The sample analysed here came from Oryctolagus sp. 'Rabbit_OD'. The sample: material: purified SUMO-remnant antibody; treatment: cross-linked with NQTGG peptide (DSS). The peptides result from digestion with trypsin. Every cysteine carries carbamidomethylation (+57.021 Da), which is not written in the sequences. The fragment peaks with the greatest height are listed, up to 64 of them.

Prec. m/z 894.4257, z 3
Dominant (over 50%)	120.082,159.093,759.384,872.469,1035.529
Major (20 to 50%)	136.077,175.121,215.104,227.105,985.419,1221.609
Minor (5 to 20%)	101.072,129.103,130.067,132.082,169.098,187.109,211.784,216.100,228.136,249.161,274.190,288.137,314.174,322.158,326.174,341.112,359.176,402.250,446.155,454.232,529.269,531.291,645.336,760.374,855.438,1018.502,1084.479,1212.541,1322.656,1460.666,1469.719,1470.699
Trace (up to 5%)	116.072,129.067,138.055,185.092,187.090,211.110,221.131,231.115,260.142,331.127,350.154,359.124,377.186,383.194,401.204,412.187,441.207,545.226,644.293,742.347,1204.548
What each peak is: 175.121 (y1 +R); 274.190 (y2 +V); 402.250 (y3 +Q); 531.291 (y4 +E); 645.336 (y5 +N); 759.384 (y6 +N); 872.469 (y7 +I); 1035.529 (y8 +Y); 1221.609 (y9 +W); 1322.656 (y10 +T); 1469.719 (y11 +F); 215.104 (b2 +VD); 314.174 (b3 +V); 401.204 (b4 +S); 529.269 (b5 +Q); 644.293 (b6 +D); 985.419 (b9 +DPE); 1084.479 (b10 +V); 1212.541 (b11 +Q); 1460.666 (b13 +FT); 742.347 (y6-NH3); 855.438 (y7-NH3); 1018.502 (y8-NH3); 383.194 (b4-H2O); 187.109 (a2); 216.100 (int SQ); 227.105 (int PE); 228.136 (int VQ); 260.142 (int TW-CO); 288.137 (int TW); 322.158 (int WY-CO); 326.174 (int PEV); 331.127 (int SQD); 350.154 (int WY); 359.124 (int QDD); 359.176 (int QFT-H2O); 377.186 (int QFT); 446.155 (int SQDD); 454.232 (int PEVQ); 101.072 (Q immonium); 120.082 (F immonium); 136.077 (Y immonium); 159.093 (W immonium)
Call: VDVSQDDPEVQFTWYINNEQVR (prob. 0.99)
Elemental formula: C118H173N31O41
Neutral mass: 2680.255 Da
Termini: one end was not made by the enzyme